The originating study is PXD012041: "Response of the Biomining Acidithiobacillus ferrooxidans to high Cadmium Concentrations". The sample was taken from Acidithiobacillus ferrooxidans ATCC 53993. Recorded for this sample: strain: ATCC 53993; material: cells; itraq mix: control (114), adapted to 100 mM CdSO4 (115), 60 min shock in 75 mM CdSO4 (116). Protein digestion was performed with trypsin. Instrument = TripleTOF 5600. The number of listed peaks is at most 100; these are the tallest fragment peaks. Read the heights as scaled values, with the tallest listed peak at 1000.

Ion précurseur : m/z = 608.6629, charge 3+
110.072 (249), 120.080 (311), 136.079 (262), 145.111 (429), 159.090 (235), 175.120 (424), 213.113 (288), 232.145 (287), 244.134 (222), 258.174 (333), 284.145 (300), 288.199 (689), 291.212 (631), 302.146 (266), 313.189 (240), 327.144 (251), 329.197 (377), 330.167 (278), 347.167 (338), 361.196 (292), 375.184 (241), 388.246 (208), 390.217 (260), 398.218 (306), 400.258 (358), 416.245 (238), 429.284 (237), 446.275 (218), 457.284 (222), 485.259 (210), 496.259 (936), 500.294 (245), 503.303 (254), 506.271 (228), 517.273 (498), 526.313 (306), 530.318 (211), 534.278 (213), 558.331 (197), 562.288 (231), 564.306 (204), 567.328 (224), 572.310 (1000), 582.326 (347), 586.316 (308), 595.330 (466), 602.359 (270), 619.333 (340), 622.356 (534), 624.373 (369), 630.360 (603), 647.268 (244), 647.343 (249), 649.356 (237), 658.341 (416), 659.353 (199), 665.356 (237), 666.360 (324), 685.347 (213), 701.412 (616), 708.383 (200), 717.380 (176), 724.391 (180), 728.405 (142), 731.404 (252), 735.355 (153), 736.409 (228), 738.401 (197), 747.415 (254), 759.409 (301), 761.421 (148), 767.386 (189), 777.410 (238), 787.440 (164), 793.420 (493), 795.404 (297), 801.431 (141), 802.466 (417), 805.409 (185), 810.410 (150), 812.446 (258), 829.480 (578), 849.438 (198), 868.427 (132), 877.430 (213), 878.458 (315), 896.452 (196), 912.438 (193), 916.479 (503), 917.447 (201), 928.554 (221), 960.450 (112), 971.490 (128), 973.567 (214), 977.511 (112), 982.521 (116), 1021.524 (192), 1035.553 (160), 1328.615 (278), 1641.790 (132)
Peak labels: 175.120 [y1+]; 361.196 [y2+]; 630.360 [y5+]; 701.412 [y6+]; 829.480 [y7+]; 928.554 [y8+]; 496.259 [b3+]; 595.330 [b4+]; 666.360 [b5+]; 795.404 [b6+]; 896.452 [b7+]; 562.288 [b9++]; 812.446 [y7-NH3+]; 777.410 [b6-H2O+]; 878.458 [b7-H2O+]; 977.511 [b8-H2O+]; 330.167 [ETV internal]; 110.072 [immonium H]; 159.090 [immonium W]
Leading candidate: [iTRAQ4plex]-VHDVAETVQALGVWR
ID confidence: very high, 99%
Modifications: an iTRAQ 4-plex tag on the N-terminus
Molecular formula: C79[13C]3H130N23[15N]O23
Mass error: -7.8 ppm
Bonds covered: 10 of 14
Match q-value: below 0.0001
Source protein: Dihydropteroate synthase (folP, A0A2W1KE91)
Precursor neutral mass: 1822.967 Da
Order not fixed by the main ion series: V1-D3, L11-V13